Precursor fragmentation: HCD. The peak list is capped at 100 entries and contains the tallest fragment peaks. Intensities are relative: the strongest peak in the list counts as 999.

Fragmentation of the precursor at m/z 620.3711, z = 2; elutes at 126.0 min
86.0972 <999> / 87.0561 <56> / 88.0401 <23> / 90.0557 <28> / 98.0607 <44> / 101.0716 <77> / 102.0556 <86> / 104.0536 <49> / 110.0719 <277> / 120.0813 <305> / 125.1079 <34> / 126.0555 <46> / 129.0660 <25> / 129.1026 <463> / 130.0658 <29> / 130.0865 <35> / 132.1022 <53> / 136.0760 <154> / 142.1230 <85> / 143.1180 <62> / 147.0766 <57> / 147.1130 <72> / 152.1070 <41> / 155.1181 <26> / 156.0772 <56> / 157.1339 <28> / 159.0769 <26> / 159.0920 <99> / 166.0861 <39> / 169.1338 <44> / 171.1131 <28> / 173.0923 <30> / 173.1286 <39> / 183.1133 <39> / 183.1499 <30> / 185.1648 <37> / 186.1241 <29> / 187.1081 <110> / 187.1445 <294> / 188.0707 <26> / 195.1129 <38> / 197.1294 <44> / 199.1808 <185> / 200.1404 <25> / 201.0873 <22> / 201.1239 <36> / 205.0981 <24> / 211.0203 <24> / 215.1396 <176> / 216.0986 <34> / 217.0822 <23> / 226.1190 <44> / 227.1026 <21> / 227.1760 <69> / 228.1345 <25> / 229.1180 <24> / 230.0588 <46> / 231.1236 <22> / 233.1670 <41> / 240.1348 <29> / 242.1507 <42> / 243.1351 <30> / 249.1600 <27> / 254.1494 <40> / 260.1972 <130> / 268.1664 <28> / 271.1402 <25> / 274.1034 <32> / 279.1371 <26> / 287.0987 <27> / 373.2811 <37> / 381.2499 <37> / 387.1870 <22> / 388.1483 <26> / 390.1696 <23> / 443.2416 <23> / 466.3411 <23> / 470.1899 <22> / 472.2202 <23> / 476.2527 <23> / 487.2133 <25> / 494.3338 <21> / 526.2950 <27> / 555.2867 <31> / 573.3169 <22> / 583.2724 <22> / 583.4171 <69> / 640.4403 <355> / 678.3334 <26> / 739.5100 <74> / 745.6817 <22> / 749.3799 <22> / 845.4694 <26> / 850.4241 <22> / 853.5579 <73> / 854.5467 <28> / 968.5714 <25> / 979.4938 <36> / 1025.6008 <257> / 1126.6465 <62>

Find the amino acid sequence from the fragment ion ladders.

In neutral form, the 2+ precursor at m/z 620.3711 has a mass of 1238.728 Da.

Here is the y series, read from the C-terminus and starting from water plus a proton (19.018):
y1 147.1130: +128.0952 = K
y2 260.1972: +113.0842 = L/I
y3 373.2811: +113.0839 = L/I
y5 583.4171: +210.1360 = a gap that fits L/I + P (order open)
y6 640.4403: +57.0232 = G
y7 739.5100: +99.0697 = V
y8 853.5579: +114.0479 = N
y9 968.5714: +115.0135 = D
y10 1025.6008: +57.0294 = G
y11 1126.6465: +101.0457 = T
From the last y ion to the whole peptide (MH+): 113.09 = L/I

b series, read from the N-terminus, starting from a proton (1.007):
b2 215.1396: +214.1323 = a gap that fits L/I + T (order open)
b4 387.1870: +172.0474 = a gap that fits D + G (order open)

Reading, N- to C-terminus: LTGDNVG<gap 210.1360>LLK (unresolved stretches are given as masses). Leu and Ile weigh the same, so both are written L.

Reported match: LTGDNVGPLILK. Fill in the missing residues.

210.1360 = PL (calculated 210.137)
The whole peptide comes to 1238.723 Da, against 1238.728 measured.

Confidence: very strong
Peak identities:
Imm-L/I 86.0972
Imm-N 87.0561
Imm-D 88.0401
y_1-H2O 129.1026
y_1-NH3 130.0865
y_1 147.1130
internal TG 159.0769
a_2 187.1445
b_2-H2O 197.1294
internal LI-CO 199.1808
b_2 215.1396
internal LI 227.1760
b_3-H2O 254.1494
y_2 260.1972
internal GPL 268.1664
internal NVG 271.1402
internal TGD 274.1034
internal GDN 287.0987
y_3 373.2811
internal GPLI 381.2499
b_4 387.1870
internal TGDN 388.1483
b_6-NH3 583.2724
y_5 583.4171
y_6 640.4403
y_7 739.5100
b_9-NH3 850.4241
y_8 853.5579
y_9 968.5714
y_10 1025.6008
y_11 1126.6465